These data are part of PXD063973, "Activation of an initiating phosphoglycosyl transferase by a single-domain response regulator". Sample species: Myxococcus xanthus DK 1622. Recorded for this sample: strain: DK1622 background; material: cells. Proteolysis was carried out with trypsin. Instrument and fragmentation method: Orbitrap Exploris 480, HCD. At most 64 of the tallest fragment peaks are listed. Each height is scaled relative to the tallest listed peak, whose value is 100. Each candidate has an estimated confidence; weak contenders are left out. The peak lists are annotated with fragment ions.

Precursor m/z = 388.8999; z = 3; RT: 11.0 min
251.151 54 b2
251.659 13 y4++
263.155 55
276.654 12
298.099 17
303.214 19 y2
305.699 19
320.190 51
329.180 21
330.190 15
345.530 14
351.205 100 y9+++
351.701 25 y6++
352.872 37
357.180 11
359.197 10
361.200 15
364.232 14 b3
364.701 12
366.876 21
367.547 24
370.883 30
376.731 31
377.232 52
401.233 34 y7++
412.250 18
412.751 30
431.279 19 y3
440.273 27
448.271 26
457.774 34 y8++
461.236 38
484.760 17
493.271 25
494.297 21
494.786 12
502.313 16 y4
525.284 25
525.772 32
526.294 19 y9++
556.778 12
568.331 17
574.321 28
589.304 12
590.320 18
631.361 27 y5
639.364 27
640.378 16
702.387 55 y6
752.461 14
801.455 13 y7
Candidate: LHIVAEAQKR, confident
Mods: none; Chemical formula: C51H89N17O14; Monoisotopic mass: 1163.6775 Da; Mass error: +0.3 ppm; Share of listed intensity explained: 34%; Cleavages seen: 8 of 9; Measured neutral mass: 1163.678 Da; Termini: one end was not made by the enzyme